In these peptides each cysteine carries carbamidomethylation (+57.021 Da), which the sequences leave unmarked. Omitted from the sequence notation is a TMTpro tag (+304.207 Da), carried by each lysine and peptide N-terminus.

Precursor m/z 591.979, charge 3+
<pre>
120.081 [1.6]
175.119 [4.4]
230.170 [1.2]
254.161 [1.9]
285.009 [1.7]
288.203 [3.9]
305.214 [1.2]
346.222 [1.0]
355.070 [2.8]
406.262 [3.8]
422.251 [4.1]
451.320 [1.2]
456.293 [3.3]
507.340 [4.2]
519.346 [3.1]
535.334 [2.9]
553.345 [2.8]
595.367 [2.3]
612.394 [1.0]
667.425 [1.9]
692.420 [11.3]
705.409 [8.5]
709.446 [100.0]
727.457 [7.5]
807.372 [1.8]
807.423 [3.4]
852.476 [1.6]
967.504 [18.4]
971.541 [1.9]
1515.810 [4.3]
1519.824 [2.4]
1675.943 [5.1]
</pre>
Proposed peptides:
1. TLADFDPRVS[+79.9663]IR | 0.99
Modified residues: phosphorylation on S10; Calculated mass: 1772.9147 Da; Matched intensity: 73%; Backbone bonds with an ion: 7 of 11; Measured neutral mass: 1772.915 Da; Order not shown by the fragments: A3-D4, P7-S10
Explained peaks: 175.12 (y(1)), 288.20 (y(2)), 807.42 (y(6)), 406.26 (b(1)), 519.35 (b(2)), 705.41 (b(4)), 852.48 (b(5)), 967.50 (b(6)), 456.29 (y(4)-H3PO4), 612.39 (y(5)-H3PO4), 709.45 (y(6)-H3PO4), 971.54 (y(8)-H3PO4), 254.16 (PR internal), 120.08 (immonium F), 305.21 (intact tag)

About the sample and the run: Organism of origin: Mus musculus. Recorded for this sample: material: chondrocytes; extract: phosphopeptide enriched (Fe-NTA); fraction: 11. Cleaved with trypsin. Spectra from Orbitrap Fusion Lumos.